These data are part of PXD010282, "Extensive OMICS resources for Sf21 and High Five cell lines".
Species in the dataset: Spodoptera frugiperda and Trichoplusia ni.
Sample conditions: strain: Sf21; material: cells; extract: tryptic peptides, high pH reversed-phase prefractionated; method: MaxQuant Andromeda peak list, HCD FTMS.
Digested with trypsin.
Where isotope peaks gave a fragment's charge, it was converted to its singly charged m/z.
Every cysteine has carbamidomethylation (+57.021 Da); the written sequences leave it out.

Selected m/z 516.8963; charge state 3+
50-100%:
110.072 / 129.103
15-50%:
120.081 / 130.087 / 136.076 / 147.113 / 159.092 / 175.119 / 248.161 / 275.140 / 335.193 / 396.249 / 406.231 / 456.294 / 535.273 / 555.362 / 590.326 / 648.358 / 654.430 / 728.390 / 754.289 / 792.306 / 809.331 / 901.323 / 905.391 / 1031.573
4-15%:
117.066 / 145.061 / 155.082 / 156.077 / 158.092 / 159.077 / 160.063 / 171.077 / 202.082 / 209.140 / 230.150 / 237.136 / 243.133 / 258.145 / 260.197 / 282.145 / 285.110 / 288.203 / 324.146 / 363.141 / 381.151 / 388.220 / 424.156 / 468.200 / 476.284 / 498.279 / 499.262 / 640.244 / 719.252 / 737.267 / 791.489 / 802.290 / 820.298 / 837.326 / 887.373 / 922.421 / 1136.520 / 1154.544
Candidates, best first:
1. SGWHGDNM[Oxidation]LEASTK (99%)
Mods: oxidation on M8
Mass error: -0.2 ppm
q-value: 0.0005
Neutral mass: 1547.667 Da
Specificity: one end was not made by the enzyme
Stretches of unproven order: S1-G2, W3-H4, G5-D6
Peak annotations: 110.07 = imm(H) | 117.07 = a2 | 129.10 = y1-18 | 130.09 = y1-17 | 145.06 = b2 | 147.11 = y1 | 159.08 = internal-AS | 230.15 = y2-18 | 243.13 = internal-LE | 248.16 = y2 | 324.15 = internal-WH | 335.19 = y3 | 388.22 = y4-18 | 406.23 = y4 | 424.16 = internal-HGDN | 468.20 = b4 | 535.27 = y5 | 640.24 = b6 | 648.36 = y6 | 737.27 = b7-17 | 754.29 = b7 | 837.33 = b8-64 | 901.32 = b8 | 1154.54 = y11-64